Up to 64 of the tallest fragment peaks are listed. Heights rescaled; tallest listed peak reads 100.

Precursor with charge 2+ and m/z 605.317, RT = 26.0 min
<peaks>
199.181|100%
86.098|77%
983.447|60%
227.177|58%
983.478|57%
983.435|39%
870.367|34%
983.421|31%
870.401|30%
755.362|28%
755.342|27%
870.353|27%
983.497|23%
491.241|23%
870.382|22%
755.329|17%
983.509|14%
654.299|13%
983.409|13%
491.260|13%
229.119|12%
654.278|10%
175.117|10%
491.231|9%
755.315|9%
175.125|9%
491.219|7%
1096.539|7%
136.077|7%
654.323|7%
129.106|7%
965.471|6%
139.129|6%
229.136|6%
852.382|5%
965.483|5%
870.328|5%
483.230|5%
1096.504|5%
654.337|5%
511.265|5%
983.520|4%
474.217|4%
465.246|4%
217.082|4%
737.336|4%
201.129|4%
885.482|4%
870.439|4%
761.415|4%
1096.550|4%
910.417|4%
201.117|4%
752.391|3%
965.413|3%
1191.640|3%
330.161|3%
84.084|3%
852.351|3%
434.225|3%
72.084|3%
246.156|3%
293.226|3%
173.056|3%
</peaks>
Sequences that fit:
  IIIDTYGGMAR (99%)
Monoisotopic mass: 1208.6223 Da
Protein's organism: Streptomyces globisporus
Order not shown by the fragments: G8-M9
What each peak is: 86.098 (L/I immonium); 136.077 (Y immonium); 175.117 (y1); 199.181 (a2); 217.082 (internal DT); 227.177 (b2); 229.119 (internal ID); 246.156 (y2); 434.225 (y4); 474.217 (y5-NH3); 483.230 (y9-H2O 2+); 491.241 (y5); 654.299 (y6); 737.336 (y7-H2O); 755.342 (y7); 852.382 (y8-H2O); 870.382 (y8); 983.447 (y9); 1096.550 (y10)

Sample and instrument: The sample derives from Streptomyces globisporus. Sample details: material: mycelium; setting: rhizosphere isolate of wild medicinal plants; medium: ISP-4 broth; time: 3 days growth; extract: intracellular proteins, tryptic digest. Peptides were produced with trypsin as the protease. Data were collected on TripleTOF 5600.